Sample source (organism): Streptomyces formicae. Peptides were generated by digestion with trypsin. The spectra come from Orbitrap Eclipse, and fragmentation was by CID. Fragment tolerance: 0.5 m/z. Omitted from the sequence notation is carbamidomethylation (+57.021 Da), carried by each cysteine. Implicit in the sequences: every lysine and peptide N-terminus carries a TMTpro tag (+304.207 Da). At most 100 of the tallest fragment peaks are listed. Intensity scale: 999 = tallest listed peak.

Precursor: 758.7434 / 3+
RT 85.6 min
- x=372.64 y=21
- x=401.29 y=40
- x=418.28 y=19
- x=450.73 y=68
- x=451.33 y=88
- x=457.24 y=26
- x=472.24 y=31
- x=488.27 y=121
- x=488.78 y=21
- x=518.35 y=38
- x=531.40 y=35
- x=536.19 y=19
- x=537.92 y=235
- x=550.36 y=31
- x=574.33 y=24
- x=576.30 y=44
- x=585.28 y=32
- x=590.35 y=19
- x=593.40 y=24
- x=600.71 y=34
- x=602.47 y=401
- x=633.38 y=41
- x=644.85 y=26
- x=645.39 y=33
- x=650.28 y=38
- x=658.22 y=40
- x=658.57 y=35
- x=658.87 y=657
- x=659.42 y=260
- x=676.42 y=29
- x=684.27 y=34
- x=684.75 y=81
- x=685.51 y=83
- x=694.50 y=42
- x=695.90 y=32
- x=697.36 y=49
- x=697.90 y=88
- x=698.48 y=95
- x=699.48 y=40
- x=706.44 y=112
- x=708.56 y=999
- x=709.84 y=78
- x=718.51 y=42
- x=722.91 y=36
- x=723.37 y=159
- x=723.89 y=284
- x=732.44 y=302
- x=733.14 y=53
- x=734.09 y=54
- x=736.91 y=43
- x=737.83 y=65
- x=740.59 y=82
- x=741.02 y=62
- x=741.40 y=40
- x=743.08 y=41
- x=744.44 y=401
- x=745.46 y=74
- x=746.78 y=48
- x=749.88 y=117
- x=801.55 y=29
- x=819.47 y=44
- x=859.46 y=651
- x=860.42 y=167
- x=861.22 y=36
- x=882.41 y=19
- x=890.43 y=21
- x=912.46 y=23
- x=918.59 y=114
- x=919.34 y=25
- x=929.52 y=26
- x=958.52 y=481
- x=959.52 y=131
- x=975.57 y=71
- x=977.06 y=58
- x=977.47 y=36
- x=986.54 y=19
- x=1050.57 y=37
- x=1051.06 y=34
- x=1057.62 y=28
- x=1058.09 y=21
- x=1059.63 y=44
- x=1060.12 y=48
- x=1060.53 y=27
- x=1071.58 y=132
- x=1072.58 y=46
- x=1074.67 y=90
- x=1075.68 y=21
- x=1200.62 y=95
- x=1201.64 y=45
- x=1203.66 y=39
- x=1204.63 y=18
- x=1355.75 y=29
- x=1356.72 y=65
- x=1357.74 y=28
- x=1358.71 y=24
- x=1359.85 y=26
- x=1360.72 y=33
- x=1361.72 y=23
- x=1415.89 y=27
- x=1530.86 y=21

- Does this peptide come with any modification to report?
  No, nothing to report.

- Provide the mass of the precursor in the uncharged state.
  It comes to 2273.208 Da, via (m/z − 1.00728) × 3.

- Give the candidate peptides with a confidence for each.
  DGVGVSVGVEIVDPETLER
Est. probability: 99%

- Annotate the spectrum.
  b8++ = 488.27 | y4 = 518.35 | b9++ = 537.92 | b3 = 576.30 | b10++ = 602.47 | b4 = 633.38 | b11++ = 658.87 | b12++ = 708.56 | b5 = 732.44 | y6 = 744.44 | y6 13C = 745.46 | b6 = 819.47 | y7 = 859.46 | y7 13C = 860.42 | b7 = 918.59 | b16++ = 929.52 | y8 = 958.52 | y8 13C = 959.52 | b8 = 975.57 | b18++ = 1050.57 | y9 = 1071.58 | y9 13C = 1072.58 | b9 = 1074.67 | b9 13C = 1075.68 | y10 = 1200.62 | y10 13C = 1201.64 | b10 = 1203.66 | b10 13C = 1204.63 | y12 = 1356.72 | y12 13C = 1357.74 | b12 = 1415.89 | b13 = 1530.86

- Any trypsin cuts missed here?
  No, none.